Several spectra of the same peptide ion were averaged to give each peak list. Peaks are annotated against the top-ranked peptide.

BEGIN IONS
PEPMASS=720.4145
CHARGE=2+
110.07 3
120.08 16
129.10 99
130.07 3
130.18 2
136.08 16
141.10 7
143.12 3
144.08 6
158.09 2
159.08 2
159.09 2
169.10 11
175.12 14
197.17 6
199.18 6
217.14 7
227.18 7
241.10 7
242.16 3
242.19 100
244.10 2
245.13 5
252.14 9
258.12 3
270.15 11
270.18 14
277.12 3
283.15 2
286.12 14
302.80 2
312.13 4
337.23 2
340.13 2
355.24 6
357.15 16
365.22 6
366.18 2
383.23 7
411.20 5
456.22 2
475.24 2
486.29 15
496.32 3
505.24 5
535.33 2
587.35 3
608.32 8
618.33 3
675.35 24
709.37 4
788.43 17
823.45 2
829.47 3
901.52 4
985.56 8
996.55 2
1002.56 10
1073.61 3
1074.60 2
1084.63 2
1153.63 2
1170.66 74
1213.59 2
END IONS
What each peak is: 175.12 = y1 +R; 505.24 = y4 +QSD; 618.33 = y5 +I; 675.35 = y6 +G; 788.43 = y7 +L; 901.52 = y8 +I; 1002.56 = y9 +T; 1073.61 = y10 +A; 1170.66 = y11 +P; 270.18 = b2 +[+57.0215]-VI; 158.09 = y1-NH3; 1153.63 = y11-NH3; 129.10 = a1; 242.19 = a2; 141.10 = int. PA-CO; 169.10 = int. PA; 199.18 = int. IL-CO; 227.18 = int. IL; 252.14 = int. PAT-H2O; 270.15 = int. PAT; 383.23 = int. IPAT; 496.32 = int. PATIL; 1074.60 = y10 13C
Plausible peptides:
#1 [+57.0215]-VIPATILGIQSDR [99%]
Elemental formula: C63H110N18O20
Backbone bonds with an ion: 9 of 12
Protein: Glycine--tRNA ligase beta subunit (glyS, P00961)
Residues: 172-184
Protein's organism: Escherichia coli
Stretches of unproven order: V1-I2, Q10-D12

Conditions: The analysed material came from Escherichia coli. The fragments were produced by HCD.